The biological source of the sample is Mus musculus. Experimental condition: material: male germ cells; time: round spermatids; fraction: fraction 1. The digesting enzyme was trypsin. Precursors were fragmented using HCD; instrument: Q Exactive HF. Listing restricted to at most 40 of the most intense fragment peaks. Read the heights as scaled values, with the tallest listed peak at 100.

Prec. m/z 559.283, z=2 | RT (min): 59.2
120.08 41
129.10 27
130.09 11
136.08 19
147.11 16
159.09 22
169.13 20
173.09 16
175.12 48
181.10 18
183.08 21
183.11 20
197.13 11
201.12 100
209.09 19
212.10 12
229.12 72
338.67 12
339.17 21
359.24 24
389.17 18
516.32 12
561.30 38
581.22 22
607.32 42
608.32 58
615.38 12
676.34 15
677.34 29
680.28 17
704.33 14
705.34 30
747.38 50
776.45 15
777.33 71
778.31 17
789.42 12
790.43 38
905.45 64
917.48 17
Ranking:
  EAGLWSDALR | 99%
Formula: C49H76N14O16; Intensity explained: 21%; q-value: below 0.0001; Protein match: Intraflagellar transport protein 172 homolog (Ift172, Q6VH22); Species: Mus musculus; Observed mass: 1116.551 Da; Residues whose order the peaks leave open: E1-A2, G3-L4, S6-D7, A8-L9
Peak assignments: 175.12 -> y1, 359.24 -> y3, 561.30 -> y5, 747.38 -> y6, 917.48 -> y8, 183.08 -> b2-H2O, 173.09 -> a2, 159.09 -> imm. W